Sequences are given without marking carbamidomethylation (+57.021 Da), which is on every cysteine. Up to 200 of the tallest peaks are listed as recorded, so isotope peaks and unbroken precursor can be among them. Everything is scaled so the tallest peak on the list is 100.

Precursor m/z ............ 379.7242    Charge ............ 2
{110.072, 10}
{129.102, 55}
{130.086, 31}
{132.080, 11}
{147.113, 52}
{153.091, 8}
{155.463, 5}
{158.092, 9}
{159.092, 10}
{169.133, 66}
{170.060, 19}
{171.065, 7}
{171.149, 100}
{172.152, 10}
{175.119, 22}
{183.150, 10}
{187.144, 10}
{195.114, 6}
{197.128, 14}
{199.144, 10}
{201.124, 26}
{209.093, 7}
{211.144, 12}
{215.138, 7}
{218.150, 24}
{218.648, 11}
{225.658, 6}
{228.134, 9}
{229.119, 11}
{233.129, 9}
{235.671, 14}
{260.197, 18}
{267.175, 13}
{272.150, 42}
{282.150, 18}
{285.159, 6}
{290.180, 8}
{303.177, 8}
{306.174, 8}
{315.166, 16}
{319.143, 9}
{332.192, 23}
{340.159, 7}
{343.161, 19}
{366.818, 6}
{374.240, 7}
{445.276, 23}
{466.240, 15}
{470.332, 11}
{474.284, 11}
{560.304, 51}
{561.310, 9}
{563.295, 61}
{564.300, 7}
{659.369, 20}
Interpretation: VVDINAK, probability 0.99
Mods: none | Molecular formula: C33H59N9O11 | Precursor error: +0.6 ppm | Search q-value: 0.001
Explained peaks: 171.149 (a2+) | 129.102 (y1-H2O+) | 147.113 (y1+) | 560.304 (y5+) | 130.086 (y1-NH3+) | 201.124 (y2-NH3+) | 218.150 (y2+) | 445.276 (y4+) | 332.192 (y3+) | 659.369 (y6+) | 343.161 (DIN internal) | 315.166 (y3-NH3+) | 199.144 (b2+) | 172.152 (a2+ M+1) | 561.310 (y5+ M+1)

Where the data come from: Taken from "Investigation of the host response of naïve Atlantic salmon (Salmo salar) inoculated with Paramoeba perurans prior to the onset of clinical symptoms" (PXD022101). Organism: Salmo salar. Naive Atlantic salmon were challenged with the amoeba Paramoeba perurans, the cause of amoebic gill disease, and gill and serum were sampled from unchallenged controls and at 2, 3, 4, 7, 9, 11 and 14 days post-inoculation (four fish per timepoint). Label-free proteomics compared each timepoint with naive controls to characterise the early host immune response. This deposit holds serum runs only. Enzymatic digestion was performed using trypsin. These are HCD spectra acquired on Q Exactive.